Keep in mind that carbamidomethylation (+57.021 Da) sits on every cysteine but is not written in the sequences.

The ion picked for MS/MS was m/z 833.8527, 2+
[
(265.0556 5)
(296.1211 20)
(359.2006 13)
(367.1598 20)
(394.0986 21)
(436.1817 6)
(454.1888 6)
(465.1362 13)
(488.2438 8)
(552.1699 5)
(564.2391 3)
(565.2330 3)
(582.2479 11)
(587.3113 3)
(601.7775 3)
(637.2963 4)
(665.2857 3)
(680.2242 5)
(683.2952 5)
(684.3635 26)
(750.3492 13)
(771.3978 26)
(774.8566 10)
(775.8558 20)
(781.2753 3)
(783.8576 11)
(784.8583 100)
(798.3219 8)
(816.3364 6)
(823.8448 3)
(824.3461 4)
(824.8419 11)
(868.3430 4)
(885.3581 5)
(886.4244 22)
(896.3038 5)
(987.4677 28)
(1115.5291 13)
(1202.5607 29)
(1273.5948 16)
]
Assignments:
784.8583	prec-H3PO4++
1202.5607	y11
987.4677	y9
771.3978	y7
684.3635	y6
886.4244	y8
394.0986	b3
296.1211	b3-H3PO4
367.1598	b4-H3PO4
1273.5948	y12
359.2006	y3
1115.5291	y10
750.3492	y14++
465.1362	b4
582.2479	b6-H3PO4
824.8419	prec-H2O++
488.2438	y4
798.3219	b8-H3PO4
454.1888	b5-H3PO4
680.2242	b6
885.3581	b9-H3PO4
265.0556	b2
896.3038	b8
683.2952	b7-H3PO4
552.1699	b5
637.2963	y12++
781.2753	b7
587.3113	y5
601.7775	y11++
First choice: S(+79.97)PEASQTDSPVESPR
Estimated probability: 99%
Elemental formula: C64H104N19O31P | Mass error: +1.5 ppm | Bond coverage: 12 of 14 | Source protein: Tight junction protein ZO-3 (TJP3, O95049) | Residues: 319-333 | Species: Homo sapiens

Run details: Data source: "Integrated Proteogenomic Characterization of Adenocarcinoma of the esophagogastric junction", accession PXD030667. Taxon: Homo sapiens. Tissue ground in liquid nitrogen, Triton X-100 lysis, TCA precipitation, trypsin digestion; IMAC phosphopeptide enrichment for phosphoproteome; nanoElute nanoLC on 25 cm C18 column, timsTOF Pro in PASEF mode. Peptides were produced with trypsin as the protease.